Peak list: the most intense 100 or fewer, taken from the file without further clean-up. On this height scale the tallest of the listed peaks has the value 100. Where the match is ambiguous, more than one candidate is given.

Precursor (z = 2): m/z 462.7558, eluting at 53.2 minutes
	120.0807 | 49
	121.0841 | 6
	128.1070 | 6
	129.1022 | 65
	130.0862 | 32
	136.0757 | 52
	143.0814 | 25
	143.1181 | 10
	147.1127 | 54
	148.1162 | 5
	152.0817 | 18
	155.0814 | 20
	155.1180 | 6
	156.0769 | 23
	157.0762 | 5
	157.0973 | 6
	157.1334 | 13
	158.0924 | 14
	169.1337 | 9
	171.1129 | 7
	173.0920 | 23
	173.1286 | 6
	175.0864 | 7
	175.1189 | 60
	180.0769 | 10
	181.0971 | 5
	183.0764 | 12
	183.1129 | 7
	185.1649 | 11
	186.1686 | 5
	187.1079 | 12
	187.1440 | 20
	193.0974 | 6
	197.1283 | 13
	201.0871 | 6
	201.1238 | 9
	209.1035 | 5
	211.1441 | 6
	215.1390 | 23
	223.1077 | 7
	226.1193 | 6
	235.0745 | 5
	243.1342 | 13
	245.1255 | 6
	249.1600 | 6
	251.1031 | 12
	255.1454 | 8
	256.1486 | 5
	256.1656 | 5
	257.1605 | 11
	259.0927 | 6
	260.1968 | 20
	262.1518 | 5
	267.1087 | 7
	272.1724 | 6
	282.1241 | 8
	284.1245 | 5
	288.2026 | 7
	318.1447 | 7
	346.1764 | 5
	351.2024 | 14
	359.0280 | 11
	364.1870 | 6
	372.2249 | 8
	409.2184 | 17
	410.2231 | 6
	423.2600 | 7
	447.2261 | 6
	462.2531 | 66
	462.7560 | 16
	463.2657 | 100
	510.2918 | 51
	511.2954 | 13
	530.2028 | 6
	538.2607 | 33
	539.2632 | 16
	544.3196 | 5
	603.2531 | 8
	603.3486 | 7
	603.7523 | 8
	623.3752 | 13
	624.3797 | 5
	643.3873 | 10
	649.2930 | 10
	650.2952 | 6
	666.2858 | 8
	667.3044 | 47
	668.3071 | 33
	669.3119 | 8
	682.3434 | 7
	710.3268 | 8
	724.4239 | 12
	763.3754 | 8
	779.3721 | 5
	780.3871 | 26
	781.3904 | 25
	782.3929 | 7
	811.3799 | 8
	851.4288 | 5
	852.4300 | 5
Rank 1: EATISYIK - 0.99
Modified residues: none | Molecular formula: C42H69N9O14 | Bonds covered: 6 of 7 | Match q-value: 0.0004 | Organism: Homo sapiens | Measured neutral mass: 923.497 Da
Peak identities:
y(1)-H2O: 129.10
y(1)-NH3: 130.09
Y immonium: 136.08
y(1): 147.11
y(1) iso1: 148.12
a(2): 173.09
b(2)-H2O: 183.08
b(2): 201.09
y(2): 260.20
b(3)-H2O: 284.12
ISY-H2O internal: 346.18
ISY internal: 364.19
y(3): 423.26
precursor 2+: 462.76
y(4): 510.29
y(4) iso1: 511.30
y(5): 623.38
y(5) iso1: 624.38
y(6): 724.42
Likely interfering peptide: AALEEFSR (2+, m/z 461.73): b(2) 143.08, y(1) 175.12, b(3) 256.17, y(2) 262.15, y(3) 409.22, y(4) 538.26, y(5) 667.30, y(6) 780.39, y(7) 851.43

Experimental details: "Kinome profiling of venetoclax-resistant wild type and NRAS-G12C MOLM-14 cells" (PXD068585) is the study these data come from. Derived from Homo sapiens. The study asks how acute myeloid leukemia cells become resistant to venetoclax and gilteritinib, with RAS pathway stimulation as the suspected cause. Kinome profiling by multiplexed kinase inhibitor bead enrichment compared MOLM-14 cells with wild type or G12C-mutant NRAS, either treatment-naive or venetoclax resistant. For digestion, trypsin was used. The fragmentation method was HCD, and the measurements were made on Q Exactive HF.